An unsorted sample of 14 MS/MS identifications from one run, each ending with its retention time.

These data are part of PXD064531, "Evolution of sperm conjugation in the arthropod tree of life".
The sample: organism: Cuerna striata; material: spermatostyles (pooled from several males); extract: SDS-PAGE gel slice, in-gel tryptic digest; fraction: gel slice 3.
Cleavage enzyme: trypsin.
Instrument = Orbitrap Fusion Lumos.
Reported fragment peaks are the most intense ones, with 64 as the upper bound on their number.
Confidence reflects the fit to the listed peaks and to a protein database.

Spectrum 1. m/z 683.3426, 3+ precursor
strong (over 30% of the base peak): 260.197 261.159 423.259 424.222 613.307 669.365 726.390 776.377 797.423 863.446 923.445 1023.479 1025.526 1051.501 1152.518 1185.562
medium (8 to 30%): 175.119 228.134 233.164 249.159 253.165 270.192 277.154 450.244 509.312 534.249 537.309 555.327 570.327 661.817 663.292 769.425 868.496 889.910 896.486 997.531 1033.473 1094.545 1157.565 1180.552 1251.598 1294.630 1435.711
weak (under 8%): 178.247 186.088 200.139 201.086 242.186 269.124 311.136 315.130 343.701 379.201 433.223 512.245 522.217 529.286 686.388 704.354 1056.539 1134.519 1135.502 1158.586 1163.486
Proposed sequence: IRPSTNQVEC[+57.0215]HLYFQR (99%)
Peaks accounted for:
- 175.12: y1 +R
- 450.24: y3 +FQ
- 613.31: y4 +Y
- 726.39: y5 +L
- 863.45: y6 +H
- 1023.48: y7 +C[+57.0215]
- 512.25: y7(2+)
- 1152.52: y8 +E
- 1251.60: y9 +V
- 889.91: y14(2+)
- 270.19: b2 +IR
- 555.33: b5 +PST
- 669.37: b6 +N
- 797.42: b7 +Q
- 896.49: b8 +V
- 1025.53: b9 +E
- 1185.56: b10 +C[+57.0215]
- 661.82: b11(2+) +H
- 1435.71: b12 +L
- 433.22: y3-NH3
- 1134.52: y8-H2O
- 1135.50: y8-NH3
- 253.17: b2-NH3
- 537.31: b5-H2O
- 769.43: a7
- 868.50: a8
- 1157.57: a10
- 200.14: int QV-CO
- 228.13: int QV
- 249.16: int LY-CO
- 277.15: int LY
- 311.14: int YF
- 424.22: int LYF
Looks chimeric with: GGAEQFLEETER, 2+, precursor 683.32. Ions: b3 186.09, b4 315.13, y4 534.25, y5 663.29, y6 776.38, y7 923.45, y8 1051.50
Recorded at 66.8 min

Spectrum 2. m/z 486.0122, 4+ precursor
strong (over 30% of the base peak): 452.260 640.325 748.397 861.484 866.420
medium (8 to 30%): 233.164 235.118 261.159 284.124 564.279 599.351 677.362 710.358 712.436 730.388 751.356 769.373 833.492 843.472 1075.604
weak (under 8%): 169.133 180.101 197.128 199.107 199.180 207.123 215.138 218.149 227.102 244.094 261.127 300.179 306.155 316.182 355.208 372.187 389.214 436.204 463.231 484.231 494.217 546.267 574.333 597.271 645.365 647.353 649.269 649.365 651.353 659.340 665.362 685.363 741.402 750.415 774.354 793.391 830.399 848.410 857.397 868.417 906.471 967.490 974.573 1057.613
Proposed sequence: PVEHTLALITPEGMPHAK (99%)
Peaks accounted for:
- 218.15: y2 +AK
- 355.21: y3 +H
- 452.26: y4 +P
- 640.33: y6 +GM
- 769.37: y7 +E
- 866.42: y8 +P
- 484.23: y9(2+) +T
- 197.13: b2 +PV
- 463.23: b4 +EH
- 564.28: b5 +T
- 677.36: b6 +L
- 748.40: b7 +A
- 861.48: b8 +L
- 974.57: b9 +I
- 1075.60: b10 +T
- 651.35: b12(2+) +PE
- 751.36: y7-H2O
- 848.41: y8-H2O
- 546.27: b5-H2O
- 730.39: b7-H2O
- 843.47: b8-H2O
- 1057.61: b10-H2O
- 169.13: a2
- 649.37: a6
- 833.49: a8
- 199.11: int TP
- 207.12: int PH-CO
- 215.14: int TL
- 227.10: int PE
- 235.12: int PH
- 284.12: int PEG
- 306.16: int PHA
Recorded at 74.3 min

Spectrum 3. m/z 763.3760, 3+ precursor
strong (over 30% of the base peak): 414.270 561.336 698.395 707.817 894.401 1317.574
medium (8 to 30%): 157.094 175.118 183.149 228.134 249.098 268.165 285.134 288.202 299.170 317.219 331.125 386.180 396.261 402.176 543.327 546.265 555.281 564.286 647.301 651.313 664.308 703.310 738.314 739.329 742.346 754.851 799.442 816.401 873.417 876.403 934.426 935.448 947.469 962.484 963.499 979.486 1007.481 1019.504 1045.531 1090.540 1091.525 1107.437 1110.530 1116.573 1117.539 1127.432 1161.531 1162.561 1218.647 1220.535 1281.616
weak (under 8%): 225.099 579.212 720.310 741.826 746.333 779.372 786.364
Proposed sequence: GVAAQHSQDLTAM[+15.9949]YTHFPGLK (99%)
Peaks accounted for:
- 317.22: y3 +GLK
- 414.27: y4 +P
- 561.34: y5 +F
- 698.40: y6 +H
- 799.44: y7 +T
- 555.28: y9(2+) +M[+15.9949]Y
- 1281.62: y11 +TA
- 157.09: b2 +GV
- 228.13: b3 +A
- 299.17: b4 +A
- 564.29: b6 +QH
- 651.31: b7 +S
- 779.37: b8 +Q
- 894.40: b9 +D
- 1007.48: b10 +L
- 396.26: y4-H2O
- 1116.57: y10-CH4SO
- 876.40: b9-H2O
- 1090.54: b11-H2O
- 1091.53: b11-NH3
- 546.27: b11-NH3(2+)
- 1162.56: b12-NH3
- 979.49: a10
- 225.10: int HS
- 268.17: int PGL
- 285.13: int HF
- 331.13: int SQD
- 386.18: int THF
- 402.18: int YTH
Recorded at 73.1 min

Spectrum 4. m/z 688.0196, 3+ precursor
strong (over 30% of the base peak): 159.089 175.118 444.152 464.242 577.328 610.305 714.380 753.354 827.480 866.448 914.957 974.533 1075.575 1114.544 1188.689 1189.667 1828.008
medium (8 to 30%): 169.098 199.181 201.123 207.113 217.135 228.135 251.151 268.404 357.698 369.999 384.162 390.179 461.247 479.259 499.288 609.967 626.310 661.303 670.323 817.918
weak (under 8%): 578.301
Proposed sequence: YAPPAC[+57.0215]DVLTFLHLTTSR (90%)
Peaks accounted for:
- 175.12: y1 +R
- 464.24: y4 +TTS
- 577.33: y5 +L
- 714.38: y6 +H
- 357.70: y6(2+)
- 827.48: y7 +L
- 974.53: y8 +F
- 1075.58: y9 +T
- 1188.69: y10 +L
- 479.26: y8-NH3(2+)
- 207.11: a2
- 169.10: int AP
- 251.15: int LH
- 444.15: int PAC[+57.0215]D
Recorded at 106.9 min

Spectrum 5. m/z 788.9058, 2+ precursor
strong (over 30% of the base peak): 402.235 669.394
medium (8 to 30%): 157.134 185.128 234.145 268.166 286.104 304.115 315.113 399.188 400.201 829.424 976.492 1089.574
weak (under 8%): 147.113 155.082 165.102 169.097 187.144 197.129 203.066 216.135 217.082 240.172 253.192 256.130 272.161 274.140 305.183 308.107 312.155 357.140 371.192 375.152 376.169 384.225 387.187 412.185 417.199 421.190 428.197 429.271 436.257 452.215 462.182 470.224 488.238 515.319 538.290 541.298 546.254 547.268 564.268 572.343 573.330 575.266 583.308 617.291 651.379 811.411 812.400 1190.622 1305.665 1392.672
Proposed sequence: ALSDTLFC[+57.0215]PGLPASK (99%)
Peaks accounted for:
- 147.11: y1 +K
- 234.15: y2 +S
- 305.18: y3 +A
- 402.24: y4 +P
- 515.32: y5 +L
- 572.34: y6 +G
- 669.39: y7 +P
- 829.42: y8 +C[+57.0215]
- 976.49: y9 +F
- 1089.57: y10 +L
- 1190.62: y11 +T
- 1305.67: y12 +D
- 1392.67: y13 +S
- 185.13: b2 +AL
- 272.16: b3 +S
- 387.19: b4 +D
- 488.24: b5 +T
- 216.14: y2-H2O
- 384.23: y4-H2O
- 651.38: y7-H2O
- 811.41: y8-H2O
- 812.40: y8-NH3
- 470.22: b5-H2O
- 583.31: b6-H2O
- 157.13: a2
- 155.08: int PG
- 169.10: int PA
- 203.07: int SD
- 217.08: int DT
- 256.13: int PAS
- 268.17: int PGL
- 286.10: int SDT-H2O
- 304.12: int SDT
- 308.11: int FC[+57.0215]
- 315.11: int C[+57.0215]PG
- 417.20: int LSDT
- 421.19: int LFC[+57.0215]
- 428.20: int C[+57.0215]PGL
- 436.26: int PGLPA
- 462.18: int FC[+57.0215]PG
Recorded at 86.2 min

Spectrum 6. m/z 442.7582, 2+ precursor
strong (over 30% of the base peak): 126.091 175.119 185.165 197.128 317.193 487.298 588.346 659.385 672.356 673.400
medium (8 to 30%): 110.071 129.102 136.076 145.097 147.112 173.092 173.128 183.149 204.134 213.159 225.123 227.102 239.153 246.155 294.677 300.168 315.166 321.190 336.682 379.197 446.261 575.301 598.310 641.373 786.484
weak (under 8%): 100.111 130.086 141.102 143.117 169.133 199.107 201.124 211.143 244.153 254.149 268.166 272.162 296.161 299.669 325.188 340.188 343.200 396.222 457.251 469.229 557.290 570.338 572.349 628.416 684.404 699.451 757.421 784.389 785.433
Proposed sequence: VLPELEGK (99%)
Peaks accounted for:
- 147.11: y1 +K
- 204.13: y2 +G
- 446.26: y4 +LE
- 575.30: y5 +E
- 672.36: y6 +P
- 336.68: y6(2+)
- 785.43: y7 +L
- 213.16: b2 +VL
- 129.10: y1-H2O
- 130.09: y1-NH3
- 315.17: y3-H2O
- 557.29: y5-H2O
- 185.17: a2
Recorded at 55.1 min

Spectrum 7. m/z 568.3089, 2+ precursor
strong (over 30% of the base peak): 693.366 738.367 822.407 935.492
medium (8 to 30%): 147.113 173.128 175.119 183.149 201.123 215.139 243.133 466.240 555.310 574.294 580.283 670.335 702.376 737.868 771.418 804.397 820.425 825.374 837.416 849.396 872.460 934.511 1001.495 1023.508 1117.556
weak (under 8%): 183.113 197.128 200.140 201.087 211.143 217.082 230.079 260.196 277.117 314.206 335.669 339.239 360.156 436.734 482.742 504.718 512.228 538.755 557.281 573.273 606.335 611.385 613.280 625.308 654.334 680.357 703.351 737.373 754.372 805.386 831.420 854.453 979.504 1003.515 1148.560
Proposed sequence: SLIELNYQR (99%)
Peaks accounted for:
- 175.12: y1 +R
- 466.24: y3 +YQ
- 580.28: y4 +N
- 693.37: y5 +L
- 822.41: y6 +E
- 935.49: y7 +I
- 201.12: b2 +SL
- 314.21: b3 +I
- 804.40: y6-H2O
- 805.39: y6-NH3
- 183.11: b2-H2O
- 173.13: a2
- 215.14: int IE-CO
- 243.13: int IE
Looks chimeric with: KPITDFETC[+57.0215]THLLK, 3+, precursor 568.30. Ions: y1 147.11, y2 260.20, b3 339.24, b5 555.31, y5 611.39, b6 702.38, y6 771.42, b7 831.42, y7 872.46
Recorded at 70.0 min

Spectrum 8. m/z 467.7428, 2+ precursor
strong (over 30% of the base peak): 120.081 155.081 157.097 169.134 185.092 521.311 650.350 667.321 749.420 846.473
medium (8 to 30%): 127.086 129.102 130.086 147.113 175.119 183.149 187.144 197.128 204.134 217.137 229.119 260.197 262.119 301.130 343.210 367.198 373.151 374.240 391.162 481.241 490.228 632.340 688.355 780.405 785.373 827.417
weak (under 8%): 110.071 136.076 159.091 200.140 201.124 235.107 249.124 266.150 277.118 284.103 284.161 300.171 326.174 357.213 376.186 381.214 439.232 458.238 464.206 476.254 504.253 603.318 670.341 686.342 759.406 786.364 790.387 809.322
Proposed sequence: GPIWNYGK (99%)
Peaks accounted for:
- 147.11: y1 +K
- 204.13: y2 +G
- 367.20: y3 +Y
- 481.24: y4 +N
- 667.32: y5 +W
- 780.41: y6 +I
- 439.23: y7(2+) +P
- 155.08: b2 +GP
- 129.10: y1-H2O
- 130.09: y1-NH3
- 127.09: a2
- 136.08: immonium Y
- 159.09: immonium W
Looks chimeric with: SPVEFNLK, 2+, precursor 467.26. Ions: b2 185.09, y2 260.20, b3 284.16, y3 374.24, y4 521.31, y5 650.35, y6 749.42, y7 846.47
Recorded at 62.2 min

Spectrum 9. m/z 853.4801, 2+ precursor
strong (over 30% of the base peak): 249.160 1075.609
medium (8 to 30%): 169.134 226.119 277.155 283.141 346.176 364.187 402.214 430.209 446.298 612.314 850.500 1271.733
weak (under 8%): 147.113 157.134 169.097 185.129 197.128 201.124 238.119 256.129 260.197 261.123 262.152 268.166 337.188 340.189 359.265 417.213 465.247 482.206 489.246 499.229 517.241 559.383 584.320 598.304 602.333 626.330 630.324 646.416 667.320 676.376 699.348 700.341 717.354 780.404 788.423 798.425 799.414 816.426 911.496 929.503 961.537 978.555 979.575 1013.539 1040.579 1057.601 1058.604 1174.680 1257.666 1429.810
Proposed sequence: YLSAPVPQGFSISVLK (99%)
Peaks accounted for:
- 147.11: y1 +K
- 260.20: y2 +L
- 359.27: y3 +V
- 446.30: y4 +S
- 559.38: y5 +I
- 646.42: y6 +S
- 850.50: y8 +GF
- 978.56: y9 +Q
- 1075.61: y10 +P
- 1174.68: y11 +V
- 1271.73: y12 +P
- 1429.81: y14 +SA
- 277.16: b2 +YL
- 364.19: b3 +S
- 961.54: y9-NH3
- 1057.60: y10-H2O
- 1058.60: y10-NH3
- 346.18: b3-H2O
- 417.21: b4-H2O
- 249.16: a2
- 169.10: int AP
- 169.13: int PV-CO
- 197.13: int PV
- 201.12: int LS
- 226.12: int PQ
- 238.12: int SAP-H2O
- 256.13: int SAP
- 268.17: int APV
- 283.14: int PQG
- 430.21: int PQGF
- 517.24: int PQGFS
- 626.33: int PVPQGF
- 630.32: int PQGFSI
Recorded at 97.7 min

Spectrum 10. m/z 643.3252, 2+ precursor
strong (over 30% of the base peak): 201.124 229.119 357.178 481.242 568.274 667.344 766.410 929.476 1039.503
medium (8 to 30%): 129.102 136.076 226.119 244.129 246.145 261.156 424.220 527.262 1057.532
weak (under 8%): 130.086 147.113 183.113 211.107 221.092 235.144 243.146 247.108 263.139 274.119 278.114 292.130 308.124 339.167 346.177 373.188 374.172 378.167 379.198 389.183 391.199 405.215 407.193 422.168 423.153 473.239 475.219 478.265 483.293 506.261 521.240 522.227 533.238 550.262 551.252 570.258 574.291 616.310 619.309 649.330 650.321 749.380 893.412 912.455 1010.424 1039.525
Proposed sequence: DLQYVVSGYNK (99%)
Peaks accounted for:
- 147.11: y1 +K
- 261.16: y2 +N
- 424.22: y3 +Y
- 481.24: y4 +G
- 568.27: y5 +S
- 667.34: y6 +V
- 766.41: y7 +V
- 929.48: y8 +Y
- 1057.53: y9 +Q
- 229.12: b2 +DL
- 357.18: b3 +Q
- 619.31: b5 +YV
- 129.10: y1-H2O
- 130.09: y1-NH3
- 243.15: y2-H2O
- 244.13: y2-NH3
- 407.19: y3-NH3
- 550.26: y5-H2O
- 551.25: y5-NH3
- 649.33: y6-H2O
- 650.32: y6-NH3
- 749.38: y7-NH3
- 912.46: y8-NH3
- 1039.53: y9-H2O
- 211.11: b2-H2O
- 339.17: b3-H2O
- 201.12: a2
- 221.09: int GY
- 235.14: int YV-CO
- 263.14: int YV
- 278.11: int YN
- 292.13: int QY
- 308.12: int SGY
- 391.20: int QYV
- 405.22: int LQY
- 422.17: int SGYN
- 136.08: immonium Y
Recorded at 68.2 min

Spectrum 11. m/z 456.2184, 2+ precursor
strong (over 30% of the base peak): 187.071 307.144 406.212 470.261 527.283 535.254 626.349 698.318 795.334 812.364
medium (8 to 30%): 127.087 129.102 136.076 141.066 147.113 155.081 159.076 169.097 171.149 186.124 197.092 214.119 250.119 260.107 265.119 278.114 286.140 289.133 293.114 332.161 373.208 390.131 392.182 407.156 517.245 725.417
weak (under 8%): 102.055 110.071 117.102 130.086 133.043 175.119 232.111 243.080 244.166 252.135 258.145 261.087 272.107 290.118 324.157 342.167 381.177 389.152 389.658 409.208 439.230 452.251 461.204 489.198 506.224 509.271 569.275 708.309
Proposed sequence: VNYEVC[+57.0215]K (99%)
Peaks accounted for:
- 147.11: y1 +K
- 307.14: y2 +C[+57.0215]
- 406.21: y3 +V
- 535.25: y4 +E
- 698.32: y5 +Y
- 812.36: y6 +N
- 214.12: b2 +VN
- 506.22: b4 +YE
- 129.10: y1-H2O
- 130.09: y1-NH3
- 289.13: y2-H2O
- 290.12: y2-NH3
- 517.25: y4-H2O
- 795.33: y6-NH3
- 197.09: b2-NH3
- 489.20: b4-NH3
- 186.12: a2
- 232.11: int VC[+57.0215]-CO
- 250.12: int NY-CO
- 260.11: int VC[+57.0215]
- 265.12: int YE-CO
- 278.11: int NY
- 293.11: int YE
- 389.15: int EVC[+57.0215]
- 392.18: int YEV
- 407.16: int NYE
- 102.06: immonium E
- 133.04: immonium C(cam)
- 136.08: immonium Y
Looks chimeric with: GEVVGPPEK, 2+, precursor 456.25. Ions: b2 187.07, b3 286.14, y3 373.21, y4 470.26, y5 527.28, y6 626.35, y7 725.42
Recorded at 36.2 min

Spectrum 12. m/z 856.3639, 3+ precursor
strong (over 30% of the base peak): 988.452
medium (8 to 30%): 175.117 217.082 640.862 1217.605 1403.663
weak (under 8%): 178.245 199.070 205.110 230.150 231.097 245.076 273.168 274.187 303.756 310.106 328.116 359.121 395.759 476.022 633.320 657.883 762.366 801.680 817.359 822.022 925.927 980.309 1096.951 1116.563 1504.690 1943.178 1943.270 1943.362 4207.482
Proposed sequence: DENTEETDETGETKPEEETEVR (99%)
Peaks accounted for:
- 175.12: y1 +R
- 274.19: y2 +V
- 633.32: y5 +ETE
- 762.37: y6 +E
- 988.45: y8 +PE
- 1116.56: y9 +K
- 1217.61: y10 +T
- 1403.66: y12 +GE
- 1504.69: y13 +T
- 245.08: b2 +DE
- 359.12: b3 +N
- 217.08: a2
- 230.15: int TK
- 231.10: int TE
Recorded at 43.5 min

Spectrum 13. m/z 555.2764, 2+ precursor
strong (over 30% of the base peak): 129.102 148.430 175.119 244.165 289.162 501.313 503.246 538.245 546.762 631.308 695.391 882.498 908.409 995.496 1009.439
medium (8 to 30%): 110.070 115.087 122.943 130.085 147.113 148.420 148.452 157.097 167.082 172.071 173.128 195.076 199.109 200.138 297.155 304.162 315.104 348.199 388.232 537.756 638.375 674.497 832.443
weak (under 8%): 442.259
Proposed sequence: NGGGEGHLVNR (99%)
Peaks accounted for:
- 175.12: y1 +R
- 289.16: y2 +N
- 388.23: y3 +V
- 501.31: y4 +L
- 638.38: y5 +H
- 695.39: y6 +G
- 348.20: y6(2+)
- 995.50: y10
- 172.07: b2 +NG
- 546.76: parent-NH3(2+)
- 110.07: immonium H
Recorded at 28.5 min

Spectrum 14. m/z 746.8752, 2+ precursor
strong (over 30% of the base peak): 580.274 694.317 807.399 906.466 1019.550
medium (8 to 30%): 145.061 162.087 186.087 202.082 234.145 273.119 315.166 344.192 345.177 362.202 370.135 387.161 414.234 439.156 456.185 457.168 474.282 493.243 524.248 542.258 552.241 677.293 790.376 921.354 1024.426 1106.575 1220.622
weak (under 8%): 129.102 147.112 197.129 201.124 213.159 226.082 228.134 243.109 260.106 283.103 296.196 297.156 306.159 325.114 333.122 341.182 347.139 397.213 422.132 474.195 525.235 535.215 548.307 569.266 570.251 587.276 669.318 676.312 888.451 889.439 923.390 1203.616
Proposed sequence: SGQNSLVINSMQSK (99%)
Peaks accounted for:
- 147.11: y1 +K
- 234.15: y2 +S
- 362.20: y3 +Q
- 493.24: y4 +M
- 580.27: y5 +S
- 694.32: y6 +N
- 807.40: y7 +I
- 906.47: y8 +V
- 1019.55: y9 +L
- 1106.58: y10 +S
- 1220.62: y11 +N
- 145.06: b2 +SG
- 273.12: b3 +Q
- 387.16: b4 +N
- 474.20: b5 +S
- 587.28: b6 +L
- 129.10: y1-H2O
- 344.19: y3-H2O
- 345.18: y3-NH3
- 676.31: y6-H2O
- 677.29: y6-NH3
- 790.38: y7-NH3
- 888.45: y8-H2O
- 889.44: y8-NH3
- 370.14: b4-NH3
- 456.19: b5-H2O
- 457.17: b5-NH3
- 569.27: b6-H2O
- 570.25: b6-NH3
- 669.32: b7-NH3
- 186.09: int GQ
- 201.12: int SL
- 202.08: int NS
- 213.16: int LV
- 228.13: int IN
- 243.11: int QN
- 260.11: int MQ
- 297.16: int NSL-H2O
- 315.17: int NSL
- 333.12: int NSM
- 347.14: int SMQ
- 414.23: int NSLV
Recorded at 55.7 min